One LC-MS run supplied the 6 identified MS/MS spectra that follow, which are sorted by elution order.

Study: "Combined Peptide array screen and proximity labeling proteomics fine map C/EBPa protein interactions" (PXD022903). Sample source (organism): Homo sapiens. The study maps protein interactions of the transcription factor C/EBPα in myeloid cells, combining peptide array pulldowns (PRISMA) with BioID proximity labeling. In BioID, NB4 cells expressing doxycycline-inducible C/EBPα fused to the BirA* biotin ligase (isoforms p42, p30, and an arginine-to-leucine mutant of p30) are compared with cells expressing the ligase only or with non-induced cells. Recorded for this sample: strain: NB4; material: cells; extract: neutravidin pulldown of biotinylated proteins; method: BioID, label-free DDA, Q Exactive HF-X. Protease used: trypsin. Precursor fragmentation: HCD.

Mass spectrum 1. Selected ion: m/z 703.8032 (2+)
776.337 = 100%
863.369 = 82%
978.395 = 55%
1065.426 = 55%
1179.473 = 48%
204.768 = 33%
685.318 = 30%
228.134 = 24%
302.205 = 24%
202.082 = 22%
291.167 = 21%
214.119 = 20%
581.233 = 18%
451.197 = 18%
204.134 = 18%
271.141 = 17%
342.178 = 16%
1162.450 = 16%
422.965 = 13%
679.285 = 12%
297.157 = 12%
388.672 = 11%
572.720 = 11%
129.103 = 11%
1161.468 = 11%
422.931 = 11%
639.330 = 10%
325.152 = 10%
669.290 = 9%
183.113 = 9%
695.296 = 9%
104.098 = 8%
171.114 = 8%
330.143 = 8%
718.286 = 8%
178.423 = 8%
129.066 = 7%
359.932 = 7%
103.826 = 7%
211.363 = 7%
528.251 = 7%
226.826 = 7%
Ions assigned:
204.134	y2
291.167	y3
451.197	y4
679.285	y6
776.337	y7
388.672	y7++
863.369	y8
978.395	y9
1065.426	y10
1179.473	y11
129.066	b2
228.134	b3
342.178	b4
129.103	y1-H2O
1161.468	y11-H2O
1162.450	y11-NH3
581.233	y11-H2O++
325.152	b4-NH3
695.296	parent-NH3++
202.082	internal-NS
214.119	internal-VN
271.141	internal-GVN
Shortlist:
  AGVNSDSPNNC[+57.0215]SGK (prob. 99%)
Intensity explained: 72% | Stretches of unproven order: A1-G2, G13-K14

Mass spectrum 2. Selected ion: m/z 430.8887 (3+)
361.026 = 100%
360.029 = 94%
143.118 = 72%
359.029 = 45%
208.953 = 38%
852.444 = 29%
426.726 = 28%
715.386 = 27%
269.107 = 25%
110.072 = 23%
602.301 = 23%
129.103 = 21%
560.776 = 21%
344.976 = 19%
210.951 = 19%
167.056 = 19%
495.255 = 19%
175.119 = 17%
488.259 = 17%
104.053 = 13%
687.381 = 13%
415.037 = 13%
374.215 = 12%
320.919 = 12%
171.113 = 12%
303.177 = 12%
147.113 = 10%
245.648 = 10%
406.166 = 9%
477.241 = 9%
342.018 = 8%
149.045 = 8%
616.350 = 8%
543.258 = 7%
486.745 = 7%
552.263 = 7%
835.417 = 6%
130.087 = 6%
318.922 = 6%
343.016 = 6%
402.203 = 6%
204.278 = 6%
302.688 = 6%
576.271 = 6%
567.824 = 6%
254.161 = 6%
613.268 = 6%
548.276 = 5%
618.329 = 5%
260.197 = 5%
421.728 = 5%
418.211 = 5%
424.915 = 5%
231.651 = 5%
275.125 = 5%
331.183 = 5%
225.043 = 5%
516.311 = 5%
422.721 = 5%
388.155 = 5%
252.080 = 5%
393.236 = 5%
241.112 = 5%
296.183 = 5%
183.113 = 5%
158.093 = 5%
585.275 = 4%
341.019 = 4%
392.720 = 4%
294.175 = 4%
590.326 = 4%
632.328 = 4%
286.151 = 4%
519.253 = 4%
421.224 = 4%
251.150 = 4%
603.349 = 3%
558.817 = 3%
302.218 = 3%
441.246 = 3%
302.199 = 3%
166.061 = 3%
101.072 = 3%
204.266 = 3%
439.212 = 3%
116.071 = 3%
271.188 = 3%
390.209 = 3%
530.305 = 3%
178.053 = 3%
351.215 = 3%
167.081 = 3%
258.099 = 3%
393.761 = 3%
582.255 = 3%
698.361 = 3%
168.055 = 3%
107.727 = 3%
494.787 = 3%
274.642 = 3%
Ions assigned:
175.119	y1
303.177	y2
374.215	y3
488.259	y4
602.301	y5
715.386	y6
852.444	y7
426.726	y7++
495.255	y8++
560.776	y9++
171.113	b2
439.212	b4
576.271	b5
402.203	b7++
158.093	y1-NH3
286.151	y2-NH3
585.275	y5-NH3
698.361	y6-NH3
835.417	y7-NH3
418.211	y7-NH3++
486.745	y8-NH3++
552.263	y9-NH3++
143.118	a2
548.276	a5
406.166	internal-MHH
519.253	internal-LMHH
101.072	immonium Q
104.053	immonium M
110.072	immonium H
Shortlist:
  GLMHHLNNAQR (prob. 99%)
Intensity explained: 37% | Stretches of unproven order: G1-L2
Likely co-fragmented peptide: RRPPPPLSSAGR (3+, m/z 430.92): y4 390.209, y5 477.241, y6 590.326, y7 687.381

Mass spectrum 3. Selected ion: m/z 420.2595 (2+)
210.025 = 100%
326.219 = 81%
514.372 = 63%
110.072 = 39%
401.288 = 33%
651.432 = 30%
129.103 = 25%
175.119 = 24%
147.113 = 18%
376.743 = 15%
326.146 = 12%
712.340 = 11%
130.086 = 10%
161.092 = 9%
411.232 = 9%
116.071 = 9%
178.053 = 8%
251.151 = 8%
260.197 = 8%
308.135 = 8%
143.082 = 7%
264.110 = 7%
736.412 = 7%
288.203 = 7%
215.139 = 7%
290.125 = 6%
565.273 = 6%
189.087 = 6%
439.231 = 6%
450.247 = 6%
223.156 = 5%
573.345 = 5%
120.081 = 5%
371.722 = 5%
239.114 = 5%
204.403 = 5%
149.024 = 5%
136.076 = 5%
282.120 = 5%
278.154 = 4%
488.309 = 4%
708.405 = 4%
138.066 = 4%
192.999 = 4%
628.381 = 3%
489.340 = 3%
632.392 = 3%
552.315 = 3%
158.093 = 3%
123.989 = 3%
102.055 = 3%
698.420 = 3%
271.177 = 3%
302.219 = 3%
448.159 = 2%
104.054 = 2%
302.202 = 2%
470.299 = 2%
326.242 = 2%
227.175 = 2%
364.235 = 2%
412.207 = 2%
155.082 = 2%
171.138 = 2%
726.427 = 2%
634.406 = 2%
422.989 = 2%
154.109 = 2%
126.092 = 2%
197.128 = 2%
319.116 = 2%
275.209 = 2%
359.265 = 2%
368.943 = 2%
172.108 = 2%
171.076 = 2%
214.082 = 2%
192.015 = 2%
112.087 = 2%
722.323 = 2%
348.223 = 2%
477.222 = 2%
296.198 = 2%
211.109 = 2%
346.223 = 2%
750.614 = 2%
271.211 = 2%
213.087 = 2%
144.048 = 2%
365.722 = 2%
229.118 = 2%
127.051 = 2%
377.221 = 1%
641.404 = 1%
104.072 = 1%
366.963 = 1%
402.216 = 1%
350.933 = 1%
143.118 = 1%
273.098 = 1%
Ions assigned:
175.119	y1
288.203	y2
401.288	y3
514.372	y4
651.432	y5
326.219	y5++
376.743	y6++
189.087	b2
326.146	b3
439.231	b4
552.315	b5
158.093	y1-NH3
271.177	y2-NH3
634.406	y5-NH3
171.076	b2-H2O
308.135	b3-H2O
161.092	a2
223.156	internal-HL-CO
227.175	internal-LL
239.114	internal-TH
251.151	internal-HL
364.235	internal-HLL
110.072	immonium H
112.087	immonium R-NH3
Shortlist:
  STHLLIR (prob. 99%)
Intensity explained: 48% | Stretches of unproven order: none

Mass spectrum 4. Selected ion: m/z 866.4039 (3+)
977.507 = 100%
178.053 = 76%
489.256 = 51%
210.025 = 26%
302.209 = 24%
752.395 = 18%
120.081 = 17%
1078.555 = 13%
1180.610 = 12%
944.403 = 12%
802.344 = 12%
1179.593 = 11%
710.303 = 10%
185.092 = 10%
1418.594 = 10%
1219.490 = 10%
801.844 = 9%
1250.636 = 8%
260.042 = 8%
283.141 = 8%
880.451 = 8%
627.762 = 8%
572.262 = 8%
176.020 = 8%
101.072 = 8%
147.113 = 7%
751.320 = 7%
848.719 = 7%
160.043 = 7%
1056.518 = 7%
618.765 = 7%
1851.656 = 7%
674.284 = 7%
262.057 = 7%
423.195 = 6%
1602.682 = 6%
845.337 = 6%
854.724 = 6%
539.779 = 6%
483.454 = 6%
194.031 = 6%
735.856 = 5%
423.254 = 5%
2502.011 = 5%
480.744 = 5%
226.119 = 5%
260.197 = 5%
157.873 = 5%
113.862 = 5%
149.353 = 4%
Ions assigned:
147.113	y1
260.197	y2
752.395	y7
880.451	y8
977.507	y9
489.256	y9++
1078.555	y10
539.779	y10++
1179.593	y11
1250.636	y12
845.337	b9
944.403	b10
1219.490	b13
674.284	b14++
1418.594	b15
480.744	y9-NH3++
751.320	b16-H2O++
1602.682	b17-H2O
801.844	b17-H2O++
226.119	internal-PQ
283.141	internal-PQG
101.072	immonium Q
120.081	immonium F
802.344	b17-H2O++ isotope
Shortlist:
  FGGSGGMNHVSGMQATTPQGSNYALK (prob. 90%)
Intensity explained: 55% | Stretches of unproven order: F1-H9, S11-M13, G20-A24

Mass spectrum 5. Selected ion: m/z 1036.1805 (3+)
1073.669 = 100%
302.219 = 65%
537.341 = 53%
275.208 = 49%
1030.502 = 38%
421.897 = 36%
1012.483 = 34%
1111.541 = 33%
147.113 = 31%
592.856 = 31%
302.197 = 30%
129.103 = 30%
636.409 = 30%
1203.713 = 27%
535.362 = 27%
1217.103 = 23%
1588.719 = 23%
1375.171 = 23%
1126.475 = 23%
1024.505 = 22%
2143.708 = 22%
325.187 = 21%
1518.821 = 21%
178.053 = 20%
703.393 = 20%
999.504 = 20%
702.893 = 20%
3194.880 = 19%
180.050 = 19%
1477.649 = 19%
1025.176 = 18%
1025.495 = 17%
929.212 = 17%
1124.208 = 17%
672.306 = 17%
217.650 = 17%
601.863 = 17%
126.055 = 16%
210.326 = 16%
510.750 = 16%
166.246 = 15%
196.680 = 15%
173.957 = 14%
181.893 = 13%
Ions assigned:
147.113	y1
275.208	y2
535.362	y4
636.409	y5
1073.669	y9
537.341	y9++
601.863	y10++
702.893	y12++
1518.821	y13
1217.103	y22++
1111.541	b11
1588.719	b16
129.103	y1-H2O
592.856	y10-H2O++
1030.502	parent-NH3+++
325.187	internal-PLN
703.393	y12++ isotope
Shortlist:
  ASSISLDHNSVSSSSENSDEPLNLTFIKK (prob. 90%)
Intensity explained: 49% | Stretches of unproven order: A1-D7, H8-V11, S12-E16, S18-D19, P21-L24, F26-I27

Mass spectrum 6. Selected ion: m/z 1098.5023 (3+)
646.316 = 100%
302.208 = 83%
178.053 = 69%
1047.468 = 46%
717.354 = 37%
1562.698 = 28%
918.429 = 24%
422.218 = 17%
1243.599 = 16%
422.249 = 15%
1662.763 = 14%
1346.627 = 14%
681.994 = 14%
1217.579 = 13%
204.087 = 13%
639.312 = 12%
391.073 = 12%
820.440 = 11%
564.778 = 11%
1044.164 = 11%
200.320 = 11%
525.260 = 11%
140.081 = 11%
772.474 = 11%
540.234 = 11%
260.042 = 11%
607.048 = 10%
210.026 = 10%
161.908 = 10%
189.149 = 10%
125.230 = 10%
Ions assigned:
646.316	y6
717.354	y7
918.429	y9
1047.468	y10
1217.579	y12
1346.627	y13
1562.698	y15
1243.599	y24++
639.312	internal-PQEQGV
Shortlist:
  SAMC[+57.0215]LTGSPQEQGVSVVSEEGLENSAPESASR (prob. 90%)
Intensity explained: 43% | Stretches of unproven order: S1-S8, P9-V17, S18-E19, G21-L22, N24-S25, P27-R32